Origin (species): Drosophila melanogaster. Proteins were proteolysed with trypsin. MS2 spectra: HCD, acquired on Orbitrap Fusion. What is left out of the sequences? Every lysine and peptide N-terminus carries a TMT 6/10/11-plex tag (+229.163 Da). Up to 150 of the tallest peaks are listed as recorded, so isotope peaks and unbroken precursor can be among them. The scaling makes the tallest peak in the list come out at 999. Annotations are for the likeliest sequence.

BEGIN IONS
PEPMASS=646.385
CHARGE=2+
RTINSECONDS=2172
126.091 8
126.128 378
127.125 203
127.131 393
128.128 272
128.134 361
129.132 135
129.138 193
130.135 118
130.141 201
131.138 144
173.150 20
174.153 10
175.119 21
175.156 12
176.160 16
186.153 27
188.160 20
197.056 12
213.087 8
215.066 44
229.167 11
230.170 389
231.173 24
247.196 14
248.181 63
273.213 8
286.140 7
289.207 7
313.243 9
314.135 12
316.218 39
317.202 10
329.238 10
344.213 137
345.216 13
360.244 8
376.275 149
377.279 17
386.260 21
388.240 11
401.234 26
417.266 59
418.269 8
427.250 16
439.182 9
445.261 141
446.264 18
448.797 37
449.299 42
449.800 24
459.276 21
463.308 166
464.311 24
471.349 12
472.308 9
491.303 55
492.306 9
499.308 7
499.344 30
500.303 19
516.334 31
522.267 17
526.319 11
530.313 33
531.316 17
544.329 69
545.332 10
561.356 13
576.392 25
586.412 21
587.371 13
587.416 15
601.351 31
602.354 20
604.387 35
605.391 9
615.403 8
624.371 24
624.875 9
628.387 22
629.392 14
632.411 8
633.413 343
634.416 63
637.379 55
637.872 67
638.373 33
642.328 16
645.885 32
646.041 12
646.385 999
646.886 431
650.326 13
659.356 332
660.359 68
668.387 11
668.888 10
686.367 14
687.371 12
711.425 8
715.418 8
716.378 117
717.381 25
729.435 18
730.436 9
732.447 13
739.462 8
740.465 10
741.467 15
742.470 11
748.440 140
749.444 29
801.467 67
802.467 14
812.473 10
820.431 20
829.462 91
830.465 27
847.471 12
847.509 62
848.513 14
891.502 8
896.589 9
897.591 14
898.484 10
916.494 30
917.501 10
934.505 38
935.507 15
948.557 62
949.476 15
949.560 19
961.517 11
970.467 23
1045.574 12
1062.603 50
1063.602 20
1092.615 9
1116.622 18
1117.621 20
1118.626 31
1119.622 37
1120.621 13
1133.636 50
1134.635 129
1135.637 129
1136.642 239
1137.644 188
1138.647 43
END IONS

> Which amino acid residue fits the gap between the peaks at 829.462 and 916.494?
Peak-to-peak difference 87.032; matches serine (S), residue mass 87.032.

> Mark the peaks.
tag reporter: 126.128
tag reporter: 127.125
tag reporter: 127.131
tag reporter: 128.128
tag reporter: 128.134
tag reporter: 129.132
tag reporter: 129.138
tag reporter: 130.135
tag reporter: 130.141
tag reporter: 131.138
tag ion: 230.170
tag ion isotope: 231.173
int(DGI): 286.140
a1: 316.218
b1: 344.213
b1 isotope: 345.216
y1: 376.275
y1 isotope: 377.279
a2: 417.266
a2 isotope: 418.269
b2-H2O: 427.250
b2: 445.261
b2 isotope: 446.264
y2: 463.308
y2 isotope: 464.311
a3: 516.334
b3-H2O: 526.319
b3: 544.329
b3 isotope: 545.332
y3: 576.392
y4-H2O: 615.403
y4: 633.413
y4 isotope: 634.416
prec-H2O++: 637.379
prec-NH3++: 637.872
prec-NH3++ isotope: 638.373
b4-NH3: 642.328
prec++: 646.385
prec++ isotope: 646.886
b4: 659.356
b4 isotope: 660.359
b5: 716.378
b5 isotope: 717.381
y5: 748.440
y5 isotope: 749.444
a6: 801.467
a6 isotope: 802.467
b6: 829.462
b6 isotope: 830.465
y6: 847.509
y6 isotope: 848.513
b7-H2O: 898.484
b7: 916.494
b7 isotope: 917.501
y7: 948.557
y7 isotope: 949.560

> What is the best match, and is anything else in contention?
NTVDGISK (high)